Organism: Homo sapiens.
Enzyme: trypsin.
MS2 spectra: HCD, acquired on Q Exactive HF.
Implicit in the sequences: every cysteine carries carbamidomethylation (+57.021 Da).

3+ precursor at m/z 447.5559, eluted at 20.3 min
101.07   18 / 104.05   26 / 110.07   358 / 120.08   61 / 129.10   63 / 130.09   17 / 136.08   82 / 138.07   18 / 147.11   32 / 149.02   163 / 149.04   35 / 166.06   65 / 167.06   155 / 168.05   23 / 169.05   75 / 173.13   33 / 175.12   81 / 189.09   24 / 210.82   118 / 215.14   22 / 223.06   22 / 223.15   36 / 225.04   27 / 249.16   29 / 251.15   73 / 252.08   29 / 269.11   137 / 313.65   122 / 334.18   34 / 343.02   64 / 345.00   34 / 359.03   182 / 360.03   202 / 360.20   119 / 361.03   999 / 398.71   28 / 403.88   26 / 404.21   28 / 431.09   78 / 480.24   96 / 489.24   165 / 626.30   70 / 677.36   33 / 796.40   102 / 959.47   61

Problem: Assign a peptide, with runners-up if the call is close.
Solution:
- MHLYGLHEGQR | 99%

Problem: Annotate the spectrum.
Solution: {"110.07": "H immonium", "489.24": "y4", "269.11": "b2", "313.65": "y5(2+)", "360.20": "y3", "796.40": "y7", "480.24": "y8(2+)", "136.08": "Y immonium", "175.12": "y1", "626.30": "y5", "959.47": "y8", "334.18": "int. LYG", "404.21": "y10(3+) M+1", "398.71": "y7(2+)", "104.05": "M immonium", "403.88": "y10(3+)", "101.07": "Q immonium"}